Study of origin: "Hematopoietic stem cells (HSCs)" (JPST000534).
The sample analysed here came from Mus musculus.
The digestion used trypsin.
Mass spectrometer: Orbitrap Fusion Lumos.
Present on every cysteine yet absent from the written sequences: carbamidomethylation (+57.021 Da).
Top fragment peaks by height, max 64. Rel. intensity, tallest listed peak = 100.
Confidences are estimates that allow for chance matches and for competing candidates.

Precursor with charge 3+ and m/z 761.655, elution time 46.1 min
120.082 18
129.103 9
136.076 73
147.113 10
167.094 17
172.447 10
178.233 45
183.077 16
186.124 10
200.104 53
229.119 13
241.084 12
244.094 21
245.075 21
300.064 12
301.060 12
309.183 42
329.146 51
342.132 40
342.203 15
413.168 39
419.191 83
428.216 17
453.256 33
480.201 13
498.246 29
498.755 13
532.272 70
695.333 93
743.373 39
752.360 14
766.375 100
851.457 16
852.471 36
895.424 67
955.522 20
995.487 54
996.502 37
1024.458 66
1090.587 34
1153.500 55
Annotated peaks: 419.191 (y3+); 532.272 (y4+); 695.333 (y5+); 766.375 (y6+); 895.424 (y7+); 1024.458 (y8+); 1153.500 (y9+); 200.104 (b2+); 329.146 (b3+); 428.216 (b4+); 245.075 (y2-H2O+); 183.077 (b2-NH3+); 229.119 (internal-EV); 244.094 (internal-DQ); 136.076 (Y immonium)
Possible sequences:
  AQEVSDEGADQEEEAYLRED | almost certain, 99%
Formula: C92H139N25O43
Theoretical neutral mass: 2281.9459 Da
Explained intensity: 56%
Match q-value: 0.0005
Protein match: Diablo IAP-binding mitochondrial protein (Diablo, Q9JIQ3)
Position in protein: 218-237
Measured neutral mass: 2281.943 Da
Residues the ladder does not order: A1-Q2, S5-Q11, R18-D20